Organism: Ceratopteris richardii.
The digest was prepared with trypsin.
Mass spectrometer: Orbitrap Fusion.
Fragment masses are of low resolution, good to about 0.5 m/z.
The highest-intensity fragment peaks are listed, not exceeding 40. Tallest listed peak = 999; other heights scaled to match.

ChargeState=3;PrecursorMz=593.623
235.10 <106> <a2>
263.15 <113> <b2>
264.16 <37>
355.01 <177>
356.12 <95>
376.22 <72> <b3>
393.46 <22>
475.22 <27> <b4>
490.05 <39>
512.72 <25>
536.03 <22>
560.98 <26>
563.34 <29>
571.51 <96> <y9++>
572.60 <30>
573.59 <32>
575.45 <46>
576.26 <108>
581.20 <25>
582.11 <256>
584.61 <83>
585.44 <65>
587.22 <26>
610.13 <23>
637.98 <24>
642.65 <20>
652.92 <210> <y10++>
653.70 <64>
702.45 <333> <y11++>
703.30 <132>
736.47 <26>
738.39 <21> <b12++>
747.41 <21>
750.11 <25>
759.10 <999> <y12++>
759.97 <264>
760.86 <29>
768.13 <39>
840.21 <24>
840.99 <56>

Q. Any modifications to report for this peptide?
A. None.

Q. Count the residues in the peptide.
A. Residue count: 14.

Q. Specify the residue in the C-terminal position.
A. That is arginine (R).

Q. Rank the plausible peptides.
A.
* VYIVYYSMYGHVER, confident

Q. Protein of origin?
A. NAD(P)H dehydrogenase (quinone) (KP509_35G040600, A0A8T2QGB4), residues 5 to 18.

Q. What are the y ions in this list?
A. y9, y10, y11 and y12.

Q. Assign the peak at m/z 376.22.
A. m/z 376.22 is assigned as b3, that is, the first 3 residues (VYI), charge 1+.

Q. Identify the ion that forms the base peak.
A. m/z 759.10 represents y12++, namely the last 12 residues (IVYYSMYGHVER), charge 2+.